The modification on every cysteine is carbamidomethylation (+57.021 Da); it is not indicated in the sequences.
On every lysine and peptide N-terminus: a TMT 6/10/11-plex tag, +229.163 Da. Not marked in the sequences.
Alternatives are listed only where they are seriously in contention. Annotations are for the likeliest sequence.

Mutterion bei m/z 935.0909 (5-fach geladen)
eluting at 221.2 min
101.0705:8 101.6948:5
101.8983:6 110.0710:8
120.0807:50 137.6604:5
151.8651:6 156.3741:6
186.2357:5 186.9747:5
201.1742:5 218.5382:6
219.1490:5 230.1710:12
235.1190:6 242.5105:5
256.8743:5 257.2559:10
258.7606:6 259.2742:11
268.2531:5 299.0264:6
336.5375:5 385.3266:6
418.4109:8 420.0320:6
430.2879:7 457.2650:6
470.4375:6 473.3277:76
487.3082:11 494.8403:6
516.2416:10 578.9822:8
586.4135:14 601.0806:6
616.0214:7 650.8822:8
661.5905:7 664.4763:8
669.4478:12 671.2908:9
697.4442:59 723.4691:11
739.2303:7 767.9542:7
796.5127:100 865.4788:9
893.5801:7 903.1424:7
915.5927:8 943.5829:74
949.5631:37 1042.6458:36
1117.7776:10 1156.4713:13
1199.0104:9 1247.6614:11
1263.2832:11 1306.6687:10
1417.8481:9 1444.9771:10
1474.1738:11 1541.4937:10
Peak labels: 473.3277 [y2]; 586.4135 [y3]; 723.4691 [y4]; 949.5631 [y6]; 430.2879 [b2]; 487.3082 [b3]; 697.4442 [b5]; 796.5127 [b6]; 943.5829 [b7]; 1042.6458 [b8]; 669.4478 [a5]; 235.1190 [int. PH]; 101.0705 [Q immonium]; 110.0710 [H immonium]; 120.0807 [F immonium]; 230.1710 [intact tag]
Putative peptide: SLGPLVFVFTGSGNVSQGAQQVFQEFPHEYIEPEHLPK [highly likely]
Calculated mass: 4670.4215 Da | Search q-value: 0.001 | Organism: Mytilus galloprovincialis | Residues whose order the peaks leave open: S1-L2, P4-L5, F9-E32, P33-E34, P37-K38

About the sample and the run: Organism: Mytilus galloprovincialis. Sample conditions: run type: fraction series; material: gills; mixed conditions: control, solvent control (acetone) and TDCPP 10 µg/L at 7 and 28 days; extract: high pH reversed-phase peptide fraction; fraction: fraction 7. Digestion of the proteins employed trypsin. Measured on LTQ Orbitrap Elite.